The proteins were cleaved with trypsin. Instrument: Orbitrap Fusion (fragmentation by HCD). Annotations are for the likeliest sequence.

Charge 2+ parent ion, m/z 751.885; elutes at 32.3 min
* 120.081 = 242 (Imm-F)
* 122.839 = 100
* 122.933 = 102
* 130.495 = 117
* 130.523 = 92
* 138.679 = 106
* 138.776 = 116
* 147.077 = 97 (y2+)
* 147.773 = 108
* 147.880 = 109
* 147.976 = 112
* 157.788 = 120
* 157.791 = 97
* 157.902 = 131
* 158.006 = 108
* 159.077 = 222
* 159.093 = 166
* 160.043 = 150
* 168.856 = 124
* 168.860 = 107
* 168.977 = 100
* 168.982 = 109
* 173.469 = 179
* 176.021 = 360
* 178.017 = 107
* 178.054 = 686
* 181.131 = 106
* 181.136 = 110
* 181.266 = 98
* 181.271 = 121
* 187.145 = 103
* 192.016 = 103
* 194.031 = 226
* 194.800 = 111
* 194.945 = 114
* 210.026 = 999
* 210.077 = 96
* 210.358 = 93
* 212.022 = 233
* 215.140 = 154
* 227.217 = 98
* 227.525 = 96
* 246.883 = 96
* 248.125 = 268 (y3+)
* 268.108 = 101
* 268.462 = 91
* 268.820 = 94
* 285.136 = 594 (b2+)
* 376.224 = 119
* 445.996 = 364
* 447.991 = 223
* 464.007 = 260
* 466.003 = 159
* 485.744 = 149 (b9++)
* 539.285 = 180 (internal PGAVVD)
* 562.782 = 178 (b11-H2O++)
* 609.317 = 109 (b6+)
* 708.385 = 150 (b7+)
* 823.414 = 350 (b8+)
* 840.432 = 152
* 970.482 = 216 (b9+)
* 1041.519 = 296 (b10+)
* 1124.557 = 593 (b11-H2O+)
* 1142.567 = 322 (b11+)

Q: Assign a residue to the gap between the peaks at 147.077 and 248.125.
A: The difference is 101.048, which corresponds to threonine (T), residue mass 101.048.

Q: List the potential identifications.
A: FHPGAVVDFATLTGA
Conf.: 99%
Not ruled out: none

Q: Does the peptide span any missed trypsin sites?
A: None present.

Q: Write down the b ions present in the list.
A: b2, b6, b7, b8, b9, b10 and b11.